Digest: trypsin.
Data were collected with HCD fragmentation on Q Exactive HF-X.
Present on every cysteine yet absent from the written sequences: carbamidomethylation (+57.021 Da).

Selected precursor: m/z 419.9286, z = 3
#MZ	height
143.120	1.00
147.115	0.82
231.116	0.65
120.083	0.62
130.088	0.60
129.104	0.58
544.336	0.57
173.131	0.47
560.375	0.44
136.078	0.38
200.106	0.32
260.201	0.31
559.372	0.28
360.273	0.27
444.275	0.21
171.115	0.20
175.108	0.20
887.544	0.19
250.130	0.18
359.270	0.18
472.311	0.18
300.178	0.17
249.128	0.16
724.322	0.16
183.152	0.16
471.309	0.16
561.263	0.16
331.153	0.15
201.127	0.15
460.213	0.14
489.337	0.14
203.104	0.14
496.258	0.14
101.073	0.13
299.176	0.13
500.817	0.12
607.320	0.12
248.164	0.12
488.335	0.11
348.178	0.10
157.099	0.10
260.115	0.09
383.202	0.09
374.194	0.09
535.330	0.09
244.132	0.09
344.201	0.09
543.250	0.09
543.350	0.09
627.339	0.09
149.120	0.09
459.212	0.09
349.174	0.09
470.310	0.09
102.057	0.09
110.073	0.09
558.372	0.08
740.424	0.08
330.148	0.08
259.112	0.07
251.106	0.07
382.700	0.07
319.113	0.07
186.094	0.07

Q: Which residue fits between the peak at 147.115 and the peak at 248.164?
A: It works out to 101.049, which fits threonine (T) (residue mass 101.048).

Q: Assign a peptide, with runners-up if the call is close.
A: GLSLTARPLTTK
Conf.: 0.99

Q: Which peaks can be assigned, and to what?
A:
ion	m/z
y1 +K	147.115
y2 +T	248.164
y3^2 +T	175.108
y8	887.544
y8^2	444.275
y9^2 +L	500.817
y10^2 +S	544.336
b2 +GL	171.115
y1-H2O	129.104
y1-NH3	130.088
y10-H2O^2	535.330
a2	143.120

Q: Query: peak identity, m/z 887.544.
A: For m/z 887.544, the assignment is y8: the last 8 residues (TARPLTTK), charge 1+.